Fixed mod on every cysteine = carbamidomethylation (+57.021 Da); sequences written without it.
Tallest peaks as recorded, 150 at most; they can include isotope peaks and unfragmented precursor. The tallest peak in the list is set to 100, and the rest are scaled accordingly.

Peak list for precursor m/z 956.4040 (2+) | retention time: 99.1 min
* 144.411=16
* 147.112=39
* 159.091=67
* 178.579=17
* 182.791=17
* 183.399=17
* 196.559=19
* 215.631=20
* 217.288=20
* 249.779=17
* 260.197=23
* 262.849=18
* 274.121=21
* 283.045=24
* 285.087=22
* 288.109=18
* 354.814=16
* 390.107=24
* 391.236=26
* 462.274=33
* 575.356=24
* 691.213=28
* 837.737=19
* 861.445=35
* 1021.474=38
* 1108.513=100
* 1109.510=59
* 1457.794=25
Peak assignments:
| m/z | ion |
|---|---|
| 147.112 | y1 |
| 260.197 | y2 |
| 391.236 | y3 |
| 462.274 | y4 |
| 575.356 | y5 |
| 861.445 | y8 |
| 1021.474 | y9 |
| 1108.513 | y10 |
| 691.213 | b5 |
| 274.121 | a2 |
| 390.107 | DNC internal |
| 159.091 | imm. W |
| 1109.510 | y10 isotope |
Best hit: WDDNCLSCGNDIAMIK (prob. 99%)
Mods: only the fixed ones
Monoisotopic mass: 1910.7961 Da
Precursor mass error: -1.4 ppm
Cleavages seen: 9 of 15
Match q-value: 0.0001
From protein: Proproteinase E-like (LOC115591486, A0A671WL09)
Residues: 110-125
Organism: Sparus aurata
Measured neutral mass: 1910.793 Da

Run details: Sample species: Sparus aurata. Recorded for this sample: material: liver; trial: net handling; time: 45 days. Proteins were cut into peptides with trypsin. Instrument | Q Exactive.